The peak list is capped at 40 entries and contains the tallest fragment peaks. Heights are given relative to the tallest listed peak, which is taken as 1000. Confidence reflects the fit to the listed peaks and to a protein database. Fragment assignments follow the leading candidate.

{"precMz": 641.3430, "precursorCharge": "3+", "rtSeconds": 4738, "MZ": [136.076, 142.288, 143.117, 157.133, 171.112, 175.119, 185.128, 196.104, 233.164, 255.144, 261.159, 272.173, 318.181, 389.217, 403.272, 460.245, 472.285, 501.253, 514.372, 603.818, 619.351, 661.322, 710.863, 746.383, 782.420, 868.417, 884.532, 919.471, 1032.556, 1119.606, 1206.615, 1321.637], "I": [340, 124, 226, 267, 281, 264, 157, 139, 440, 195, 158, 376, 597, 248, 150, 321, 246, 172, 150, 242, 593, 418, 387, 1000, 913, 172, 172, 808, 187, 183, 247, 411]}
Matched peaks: 175.119 (y1 +R), 272.173 (y2 +P), 472.285 (y4 +SI), 619.351 (y5 +F), 782.420 (y6 +Y), 919.471 (y7 +H), 460.245 (y7^2+), 1032.556 (y8 +L), 1119.606 (y9 +S), 1206.615 (y10 +S), 603.818 (y10^2+), 1321.637 (y11 +D), 661.322 (y11^2+), 710.863 (y12^2+ +V), 746.383 (y13^2+ +A), 171.112 (b2 +LG), 318.181 (b3 +F), 255.144 (y2-NH3), 143.117 (a2), 157.133 (int(IA-CO)), 185.128 (int(IA)), 233.164 (int(FI-CO)), 261.159 (int(FI)), 389.217 (int(GFIA)), 136.076 (Imm-Y)
Putative IDs: {"LGFIAVDSSLHYFSIPR": 0.99}
Monoisotopic mass: 1921.0098 Da; Share of listed intensity explained: 90%; Species: Aspergillus brasiliensis

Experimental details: The analysed material came from Aspergillus brasiliensis CBS 101740. The sample: strain: CBS 101740; material: conidia; treatment: untreated control; dose: 0 J/cm2. Proteins were proteolysed with trypsin. Data were collected on Q Exactive HF.